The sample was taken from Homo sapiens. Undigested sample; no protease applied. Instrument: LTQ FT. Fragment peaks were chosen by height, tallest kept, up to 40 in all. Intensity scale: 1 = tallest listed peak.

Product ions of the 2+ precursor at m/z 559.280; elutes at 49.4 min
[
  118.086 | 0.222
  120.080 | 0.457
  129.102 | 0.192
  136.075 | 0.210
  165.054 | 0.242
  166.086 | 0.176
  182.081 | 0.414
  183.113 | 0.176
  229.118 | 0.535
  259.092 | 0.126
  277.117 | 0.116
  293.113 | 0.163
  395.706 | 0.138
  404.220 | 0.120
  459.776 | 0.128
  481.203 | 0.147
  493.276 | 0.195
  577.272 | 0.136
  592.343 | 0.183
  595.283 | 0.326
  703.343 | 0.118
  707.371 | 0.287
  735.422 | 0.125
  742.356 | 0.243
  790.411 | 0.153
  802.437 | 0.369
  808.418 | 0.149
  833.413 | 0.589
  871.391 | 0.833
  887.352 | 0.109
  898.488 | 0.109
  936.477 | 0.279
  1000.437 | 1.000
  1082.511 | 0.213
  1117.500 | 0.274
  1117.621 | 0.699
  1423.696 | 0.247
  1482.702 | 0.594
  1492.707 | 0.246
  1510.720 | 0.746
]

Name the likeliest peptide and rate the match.
LLHEVDTQY, very strong

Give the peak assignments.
{"Y immonium": 136.075, "y1": 182.081, "y2-NH3": 293.113, "b7-H2O^2": 395.706, "b4": 493.276, "b5": 592.343, "b6": 707.371, "b7-H2O": 790.411, "b7": 808.418, "b8": 936.477}

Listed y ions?
y1.

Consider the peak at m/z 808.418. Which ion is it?
The ion b7 accounts for m/z 808.418: the first 7 residues (LLHEVDT), charge 1+.

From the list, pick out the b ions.
b4, b5, b6, b7 and b8.

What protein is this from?
Cerebellar degeneration-related protein 2 (CDR2, Q01850), residues 345 to 353.